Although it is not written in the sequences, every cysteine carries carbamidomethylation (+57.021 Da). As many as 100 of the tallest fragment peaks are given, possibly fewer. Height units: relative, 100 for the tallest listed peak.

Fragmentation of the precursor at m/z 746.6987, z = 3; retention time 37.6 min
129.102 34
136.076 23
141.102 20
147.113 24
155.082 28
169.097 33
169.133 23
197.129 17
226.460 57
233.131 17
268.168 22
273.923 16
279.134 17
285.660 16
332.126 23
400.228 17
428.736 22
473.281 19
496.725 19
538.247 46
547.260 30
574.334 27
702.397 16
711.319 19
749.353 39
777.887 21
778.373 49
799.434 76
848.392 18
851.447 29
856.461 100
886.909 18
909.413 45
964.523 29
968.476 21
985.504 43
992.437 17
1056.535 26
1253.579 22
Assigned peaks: 473.281 (y4) | 574.334 (y5 +T) | 702.397 (y7 +GA) | 799.434 (y8 +P) | 400.228 (y8(2+)) | 856.461 (y9 +G) | 428.736 (y9(2+)) | 985.504 (y10 +E) | 1056.535 (y11 +A) | 778.373 (b6) | 909.413 (b7 +M) | 1253.579 (b11) | 968.476 (b19(2+)) | 992.437 (b8-H2O) | 496.725 (b8-H2O(2+)) | 547.260 (b9-H2O(2+)) | 711.319 (b13-H2O(2+)) | 155.082 (GP internal) | 136.076 (immonium Y)
Suggested sequence: TRYDELMTTAAEGPGATLGQR
Match probability: 99%
Competing matches: none
Mods: none | Calculated mass: 2237.0746 Da | Precursor error: -0.2 ppm | Matched intensity: 54% | Cleavages seen: 10 of 20 | Precursor neutral mass: 2237.074 Da

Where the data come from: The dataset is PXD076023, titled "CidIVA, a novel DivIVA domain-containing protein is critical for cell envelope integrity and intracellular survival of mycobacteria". Sample conditions: organism: Mycobacterium smegmatis; material: cell lysate immunoprecipitate; treatment: anti-FLAG pull-down; time: 12 h growth. Enzyme: trypsin. Acquired on orbitrap with HCD.